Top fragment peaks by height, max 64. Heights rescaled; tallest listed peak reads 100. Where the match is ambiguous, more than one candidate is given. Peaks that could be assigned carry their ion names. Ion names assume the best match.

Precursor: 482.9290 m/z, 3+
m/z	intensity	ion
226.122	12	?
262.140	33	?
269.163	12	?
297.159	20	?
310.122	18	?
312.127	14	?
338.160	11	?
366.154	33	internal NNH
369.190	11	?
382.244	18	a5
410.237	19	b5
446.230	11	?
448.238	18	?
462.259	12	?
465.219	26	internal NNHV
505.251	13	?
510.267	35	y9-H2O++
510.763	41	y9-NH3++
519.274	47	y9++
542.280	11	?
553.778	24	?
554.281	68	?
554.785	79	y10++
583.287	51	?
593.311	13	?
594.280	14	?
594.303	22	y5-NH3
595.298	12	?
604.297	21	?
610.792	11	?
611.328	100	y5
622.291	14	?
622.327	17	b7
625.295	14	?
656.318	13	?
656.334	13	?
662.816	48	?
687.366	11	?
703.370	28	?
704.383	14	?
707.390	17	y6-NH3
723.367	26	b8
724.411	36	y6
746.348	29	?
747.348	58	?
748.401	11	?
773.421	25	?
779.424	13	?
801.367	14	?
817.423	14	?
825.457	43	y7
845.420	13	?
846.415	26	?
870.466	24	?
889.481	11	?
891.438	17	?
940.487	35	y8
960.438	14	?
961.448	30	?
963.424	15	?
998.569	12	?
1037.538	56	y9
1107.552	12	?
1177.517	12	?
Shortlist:
1) IGS(-18.01)VAPDTINNHVK	0.35
2) another sequence or form	0.65
Neutral mass: 1445.765 Da

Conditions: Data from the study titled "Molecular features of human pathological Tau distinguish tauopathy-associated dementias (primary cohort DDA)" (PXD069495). Taxon: Homo sapiens. Proteins were proteolysed with trypsin. The instrument used was timsTOF Pro.